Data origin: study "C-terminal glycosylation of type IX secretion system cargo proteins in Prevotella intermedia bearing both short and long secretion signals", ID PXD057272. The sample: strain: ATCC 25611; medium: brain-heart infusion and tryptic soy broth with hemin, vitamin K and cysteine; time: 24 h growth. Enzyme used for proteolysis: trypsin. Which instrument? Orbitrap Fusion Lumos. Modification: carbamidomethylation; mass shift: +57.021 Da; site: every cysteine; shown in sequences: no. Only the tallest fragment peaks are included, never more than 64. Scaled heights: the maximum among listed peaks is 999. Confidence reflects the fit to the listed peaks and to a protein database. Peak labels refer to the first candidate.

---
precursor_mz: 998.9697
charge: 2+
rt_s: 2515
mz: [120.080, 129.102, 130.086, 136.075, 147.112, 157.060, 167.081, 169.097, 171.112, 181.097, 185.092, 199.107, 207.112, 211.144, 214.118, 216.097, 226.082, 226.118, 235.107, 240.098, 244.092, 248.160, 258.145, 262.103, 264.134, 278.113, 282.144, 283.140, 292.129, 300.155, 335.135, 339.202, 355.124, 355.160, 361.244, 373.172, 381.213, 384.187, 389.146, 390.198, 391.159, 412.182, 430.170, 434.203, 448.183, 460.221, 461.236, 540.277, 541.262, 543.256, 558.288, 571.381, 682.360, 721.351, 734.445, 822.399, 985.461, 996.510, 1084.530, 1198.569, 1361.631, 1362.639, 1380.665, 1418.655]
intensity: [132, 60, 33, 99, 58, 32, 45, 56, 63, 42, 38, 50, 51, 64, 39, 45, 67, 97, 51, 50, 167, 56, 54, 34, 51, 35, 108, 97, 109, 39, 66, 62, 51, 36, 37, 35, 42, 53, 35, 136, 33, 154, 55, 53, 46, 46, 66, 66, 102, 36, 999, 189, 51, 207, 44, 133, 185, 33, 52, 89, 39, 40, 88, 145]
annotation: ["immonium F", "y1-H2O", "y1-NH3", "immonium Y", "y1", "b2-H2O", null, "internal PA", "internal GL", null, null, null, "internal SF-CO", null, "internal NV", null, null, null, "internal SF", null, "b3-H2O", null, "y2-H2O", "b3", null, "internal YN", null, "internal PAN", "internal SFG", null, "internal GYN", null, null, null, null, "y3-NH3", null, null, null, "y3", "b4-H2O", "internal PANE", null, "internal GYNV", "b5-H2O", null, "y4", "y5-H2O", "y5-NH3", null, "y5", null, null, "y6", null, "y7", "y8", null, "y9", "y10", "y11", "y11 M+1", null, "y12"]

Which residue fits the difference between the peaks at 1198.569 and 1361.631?
Difference 163.062, in line with tyrosine (Y) (residue mass 163.063).

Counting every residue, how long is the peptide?
Its length is 18 residues.

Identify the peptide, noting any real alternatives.
1. SSSFGLGYNVYTYPANEK (prob. 0.99)

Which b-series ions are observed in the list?
b3.